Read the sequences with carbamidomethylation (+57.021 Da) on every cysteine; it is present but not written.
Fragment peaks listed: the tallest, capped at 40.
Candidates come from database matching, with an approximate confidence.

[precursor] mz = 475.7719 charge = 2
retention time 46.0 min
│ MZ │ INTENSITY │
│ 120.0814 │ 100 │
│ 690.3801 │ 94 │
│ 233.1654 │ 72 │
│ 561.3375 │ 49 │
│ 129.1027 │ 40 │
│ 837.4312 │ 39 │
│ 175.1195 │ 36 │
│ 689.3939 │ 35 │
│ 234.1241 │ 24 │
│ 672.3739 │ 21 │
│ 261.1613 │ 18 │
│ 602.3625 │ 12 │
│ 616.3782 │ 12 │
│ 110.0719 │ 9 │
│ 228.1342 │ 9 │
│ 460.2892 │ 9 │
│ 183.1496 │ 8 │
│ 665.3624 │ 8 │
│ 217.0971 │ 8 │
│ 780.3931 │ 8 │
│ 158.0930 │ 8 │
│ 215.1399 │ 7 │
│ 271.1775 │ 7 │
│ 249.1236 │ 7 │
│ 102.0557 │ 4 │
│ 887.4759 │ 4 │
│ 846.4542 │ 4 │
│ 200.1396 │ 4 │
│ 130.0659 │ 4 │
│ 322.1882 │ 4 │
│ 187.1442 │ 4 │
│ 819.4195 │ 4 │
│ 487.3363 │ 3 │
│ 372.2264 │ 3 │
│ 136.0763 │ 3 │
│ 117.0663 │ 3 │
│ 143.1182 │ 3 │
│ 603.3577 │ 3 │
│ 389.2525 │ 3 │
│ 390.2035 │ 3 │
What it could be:
- LFETATLR, probability 99%
Modified residues: none
Molecular formula: C43H71N11O13
Theoretical neutral mass: 949.5233 Da
Cleavages seen: 5 of 7
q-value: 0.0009
Taxon: Homo sapiens
Neutral mass: 949.529 Da
Cleavage: one end was not made by the enzyme
Annotation: 102.0557 is immonium E, 120.0814 is immonium F, 158.0930 is y(1)-NH3+, 175.1195 is y(1)+, 187.1442 is internal TL-CO, 215.1399 is internal TL, 233.1654 is a(2)+, 261.1613 is b(2)+, 271.1775 is y(2)-NH3+, 372.2264 is y(3)-NH3+, 389.2525 is y(3)+, 390.2035 is b(3)+, 460.2892 is y(4)+, 561.3375 is y(5)+, 672.3739 is y(6)-H2O+, 690.3801 is y(6)+

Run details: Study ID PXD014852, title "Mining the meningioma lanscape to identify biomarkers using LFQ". Material from Homo sapiens was analysed. Protease used: trypsin. Acquisition details: instrument Q Exactive, fragmentation HCD.